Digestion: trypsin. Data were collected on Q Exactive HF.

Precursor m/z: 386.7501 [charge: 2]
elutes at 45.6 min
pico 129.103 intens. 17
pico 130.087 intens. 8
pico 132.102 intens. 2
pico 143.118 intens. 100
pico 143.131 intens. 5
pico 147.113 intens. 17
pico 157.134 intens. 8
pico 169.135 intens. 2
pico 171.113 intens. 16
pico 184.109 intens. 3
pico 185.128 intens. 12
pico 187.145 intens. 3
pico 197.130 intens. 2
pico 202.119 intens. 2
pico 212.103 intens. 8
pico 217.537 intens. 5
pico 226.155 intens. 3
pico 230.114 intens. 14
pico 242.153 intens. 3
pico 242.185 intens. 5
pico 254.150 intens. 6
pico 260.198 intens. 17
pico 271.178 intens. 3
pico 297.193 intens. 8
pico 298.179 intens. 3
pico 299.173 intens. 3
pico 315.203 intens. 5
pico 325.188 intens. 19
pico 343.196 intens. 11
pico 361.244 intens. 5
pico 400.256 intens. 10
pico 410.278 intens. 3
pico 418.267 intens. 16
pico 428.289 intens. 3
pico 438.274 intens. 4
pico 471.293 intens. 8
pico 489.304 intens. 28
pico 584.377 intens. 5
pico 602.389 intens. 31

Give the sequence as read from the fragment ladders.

Taking the precursor at m/z 386.7501 with its charge of 2+, we get a neutral mass of 771.486 Da.

y ladder, read from the C-terminal end, beginning with water plus a proton (19.018):
y1 147.113: +128.095 = K
y2 260.198: +113.085 = L/I
y3 361.244: +101.046 = T
y4 418.267: +57.023 = G
y5 489.304: +71.037 = A
y6 602.389: +113.085 = L/I
Last y ion to MH+: 170.10 = tentatively A + V, or G + L/I, order unknown

Partial sequence: [170.10 Da]LAGTLK. I and L are not distinguished.

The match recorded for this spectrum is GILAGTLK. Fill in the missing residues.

The gap of 170.10 is GI, calculated 170.106.
The whole peptide comes to 771.485 Da, against 771.486 measured.

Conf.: high, 99%
Identified fragments: a2 at 143.118, y6 at 602.389, y5 at 489.304, y1 at 147.113, y1-H2O at 129.103, y2 at 260.198, y4 at 418.267, b2 at 171.113, int(AGT) at 230.114, int(LA) at 185.128, int(LAGT) at 343.196, y4-H2O at 400.256, y5-H2O at 471.293, int(LA-CO) at 157.134, int(AGT-H2O) at 212.103, y1-NH3 at 130.087, y3 at 361.244, y6-H2O at 584.377, y2-H2O at 242.185, int(LAG) at 242.153